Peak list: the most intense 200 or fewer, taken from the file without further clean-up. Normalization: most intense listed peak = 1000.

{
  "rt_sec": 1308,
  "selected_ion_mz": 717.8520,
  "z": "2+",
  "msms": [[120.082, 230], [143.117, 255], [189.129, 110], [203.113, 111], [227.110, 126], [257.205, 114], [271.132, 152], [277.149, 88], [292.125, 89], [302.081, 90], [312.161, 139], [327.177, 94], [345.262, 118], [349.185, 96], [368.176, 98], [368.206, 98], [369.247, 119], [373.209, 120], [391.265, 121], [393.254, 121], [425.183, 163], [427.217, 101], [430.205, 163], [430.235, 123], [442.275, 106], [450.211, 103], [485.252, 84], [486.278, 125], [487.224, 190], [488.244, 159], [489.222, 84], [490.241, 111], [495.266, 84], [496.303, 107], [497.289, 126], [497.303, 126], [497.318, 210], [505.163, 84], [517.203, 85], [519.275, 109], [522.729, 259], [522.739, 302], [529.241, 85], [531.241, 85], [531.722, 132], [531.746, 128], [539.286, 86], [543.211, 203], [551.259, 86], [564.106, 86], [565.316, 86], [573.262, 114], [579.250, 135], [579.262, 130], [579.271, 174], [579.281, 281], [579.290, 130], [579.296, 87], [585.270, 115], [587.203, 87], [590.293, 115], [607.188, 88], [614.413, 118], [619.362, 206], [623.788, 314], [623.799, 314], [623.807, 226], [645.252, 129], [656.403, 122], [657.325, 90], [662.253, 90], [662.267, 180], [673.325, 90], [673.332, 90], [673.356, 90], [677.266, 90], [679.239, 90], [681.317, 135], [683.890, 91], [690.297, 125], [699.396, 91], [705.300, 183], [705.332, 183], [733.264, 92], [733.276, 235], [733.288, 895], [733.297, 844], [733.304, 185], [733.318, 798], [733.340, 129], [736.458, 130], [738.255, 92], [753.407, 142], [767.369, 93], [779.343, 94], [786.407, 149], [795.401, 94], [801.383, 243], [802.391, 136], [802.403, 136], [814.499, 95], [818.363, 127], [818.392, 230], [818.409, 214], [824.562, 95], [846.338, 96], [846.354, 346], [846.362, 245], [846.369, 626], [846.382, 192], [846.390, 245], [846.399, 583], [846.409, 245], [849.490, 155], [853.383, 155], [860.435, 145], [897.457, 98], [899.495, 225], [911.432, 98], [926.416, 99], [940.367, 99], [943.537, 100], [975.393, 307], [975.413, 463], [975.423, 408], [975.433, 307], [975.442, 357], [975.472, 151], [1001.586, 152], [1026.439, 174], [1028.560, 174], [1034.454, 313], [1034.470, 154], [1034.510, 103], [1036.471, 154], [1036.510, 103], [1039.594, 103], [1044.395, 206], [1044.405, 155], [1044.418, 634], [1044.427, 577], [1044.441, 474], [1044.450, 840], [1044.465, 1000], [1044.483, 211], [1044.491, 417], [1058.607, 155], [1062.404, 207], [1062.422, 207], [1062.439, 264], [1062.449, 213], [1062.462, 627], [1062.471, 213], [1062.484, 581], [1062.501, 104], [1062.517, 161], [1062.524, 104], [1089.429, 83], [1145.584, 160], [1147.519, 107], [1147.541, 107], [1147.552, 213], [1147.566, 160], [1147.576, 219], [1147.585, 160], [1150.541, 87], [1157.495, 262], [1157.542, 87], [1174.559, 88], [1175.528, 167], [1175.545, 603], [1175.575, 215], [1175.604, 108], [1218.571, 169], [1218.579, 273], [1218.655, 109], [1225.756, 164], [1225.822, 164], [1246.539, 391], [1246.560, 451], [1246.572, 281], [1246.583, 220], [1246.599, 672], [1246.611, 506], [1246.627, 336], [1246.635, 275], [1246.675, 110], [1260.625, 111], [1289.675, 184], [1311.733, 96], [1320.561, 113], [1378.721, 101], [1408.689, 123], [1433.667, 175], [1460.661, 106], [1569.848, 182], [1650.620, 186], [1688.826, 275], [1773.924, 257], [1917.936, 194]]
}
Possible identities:
1) RGTDECAIESIAVA (confidence 90%)
Modifications: none
Monoisotopic mass: 1433.6820 Da
Mass error: +5.2 ppm
Intensity explained: 13%
Bond coverage: 9 of 13
Species: Homo sapiens
Observed mass: 1433.689 Da
Identified fragments:
  189.129 y2
  430.205 b4
  662.267 b6
  733.297 b7
  846.382 b8
  975.423 b9
  1062.449 b10
  531.722 b10++
  1175.528 b11
  1246.572 b12
  623.788 b12++
  673.325 b13++
  442.275 y5-H2O
  1044.441 b10-H2O
  522.729 b10-H2O++
  1157.542 b11-H2O
  579.271 b11-H2O++
  705.300 a7
  818.392 a8
  1034.454 a10
  1147.541 a11
  1218.579 a12

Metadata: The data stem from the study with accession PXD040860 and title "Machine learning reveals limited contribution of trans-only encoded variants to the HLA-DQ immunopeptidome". The sample was prepared from Homo sapiens. Recorded for this sample: run type: fraction series; strain: IHW09075; material: HLA-homozygous B lymphoblastoid cells; medium: RPMI with 15% fetal bovine serum and sodium pyruvate; extract: HLA-DQ-bound peptides (SPVL3 antibody affinity eluate); fraction: RP-HPLC fraction 21. No digest: the peptides were measured without adding a protease. The measurements were made on TripleTOF 5600.